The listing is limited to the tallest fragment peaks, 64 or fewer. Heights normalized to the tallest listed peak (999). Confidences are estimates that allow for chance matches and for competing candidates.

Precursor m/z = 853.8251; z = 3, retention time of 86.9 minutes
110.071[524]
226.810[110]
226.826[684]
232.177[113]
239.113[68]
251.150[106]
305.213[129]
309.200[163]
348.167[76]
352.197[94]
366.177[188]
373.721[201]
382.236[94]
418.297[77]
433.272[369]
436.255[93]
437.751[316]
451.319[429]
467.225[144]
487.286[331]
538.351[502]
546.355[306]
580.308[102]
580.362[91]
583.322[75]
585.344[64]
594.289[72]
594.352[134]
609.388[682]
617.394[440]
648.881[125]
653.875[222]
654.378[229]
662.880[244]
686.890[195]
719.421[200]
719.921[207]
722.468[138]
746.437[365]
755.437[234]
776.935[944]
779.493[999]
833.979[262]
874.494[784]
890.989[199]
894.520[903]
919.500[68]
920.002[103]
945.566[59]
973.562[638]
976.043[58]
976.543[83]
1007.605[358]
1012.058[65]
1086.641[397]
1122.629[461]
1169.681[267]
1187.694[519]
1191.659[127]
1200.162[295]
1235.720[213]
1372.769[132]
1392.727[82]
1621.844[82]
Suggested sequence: [TMTpro]-QLAEQVLTHLDLN[Deamidated]GIASK[TMTpro]
Probability: 99%
Not ruled out: none
PTMs: a TMTpro tag on the N-terminus, deamidation on N13 and a TMTpro tag on K18; Formula: C101[13C]14H193N25[15N]4O35; Explained intensity: 76%; Cleavages seen: 17 of 17; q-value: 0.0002
Peak labels: 779.493 is y(5) | 776.935 is b(11)^2 | 894.520 is y(6) | 874.494 is b(5) | 609.388 is y(3) | 973.562 is b(6) | 110.071 is immonium H | 1187.694 is b(8) | 538.351 is y(2) | 1122.629 is y(8) | 617.394 is b(3) | 451.319 is y(1) | 1086.641 is b(7) | 433.272 is b(1) | 746.437 is b(4) | 1007.605 is y(7) | 546.355 is b(2) | 1169.681 is b(8)-18 | 662.880 is b(9)^2 | 654.378 is b(9)-18^2+i | 653.875 is b(9)-18^2 | 1235.720 is y(9) | 719.921 is b(10)^2+i | 719.421 is b(10)^2 | 890.989 is b(13)^2 | 686.890 is y(10)^2 | 366.177 is internal-HLD | 467.225 is internal-THLD | 722.468 is y(4) | 1372.769 is y(10) | 305.213 is tag ion | 251.150 is internal-HL | 920.002 is b(14)^2+i | 352.197 is internal-LTH | 976.543 is b(15)^2+i | 239.113 is internal-TH | 919.500 is b(14)^2 | 945.566 is a(6) | 976.043 is b(15)^2

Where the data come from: The proteins had been digested by trypsin. For these measurements the instrument was Orbitrap Fusion Lumos.